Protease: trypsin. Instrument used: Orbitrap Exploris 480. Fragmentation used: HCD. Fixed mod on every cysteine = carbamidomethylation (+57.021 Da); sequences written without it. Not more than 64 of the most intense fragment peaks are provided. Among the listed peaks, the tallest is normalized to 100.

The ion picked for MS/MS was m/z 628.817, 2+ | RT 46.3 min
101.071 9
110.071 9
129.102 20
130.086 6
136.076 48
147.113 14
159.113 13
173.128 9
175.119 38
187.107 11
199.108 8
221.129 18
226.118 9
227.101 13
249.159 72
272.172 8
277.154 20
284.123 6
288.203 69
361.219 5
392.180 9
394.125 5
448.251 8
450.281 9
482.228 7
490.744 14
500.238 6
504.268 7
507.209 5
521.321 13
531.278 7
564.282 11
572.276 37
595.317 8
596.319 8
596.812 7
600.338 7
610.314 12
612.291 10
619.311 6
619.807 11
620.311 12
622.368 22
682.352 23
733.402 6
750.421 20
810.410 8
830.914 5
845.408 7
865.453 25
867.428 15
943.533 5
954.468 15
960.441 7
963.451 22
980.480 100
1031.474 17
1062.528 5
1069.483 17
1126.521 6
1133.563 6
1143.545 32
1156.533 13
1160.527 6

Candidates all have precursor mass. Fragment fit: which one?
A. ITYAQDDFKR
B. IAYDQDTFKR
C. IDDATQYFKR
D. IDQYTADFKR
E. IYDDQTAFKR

E
Series b and y, matched ions: 4 for A, 4 for B, 4 for C, 4 for D and 13 for E.

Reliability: very high
Fragment assignments:
- y8, 980.480
- a2, 249.159
- immonium Y, 136.076
- y1, 175.119
- y9 2+, 572.276
- y9, 1143.545
- y7, 865.453
- y8-NH3, 963.451
- y5, 622.368
- y6, 750.421
- b2, 277.154
- y8 2+, 490.744
- y4, 521.321
- prec-H2O 2+ isotope, 620.311
- prec-H2O 2+, 619.807
- immonium Q, 101.071
- b3, 392.180
- y3, 450.281
- y8-NH3 2+, 482.228
- y9-NH3, 1126.521
- y6-NH3, 733.402
- b4, 507.209
- int(YDD), 394.125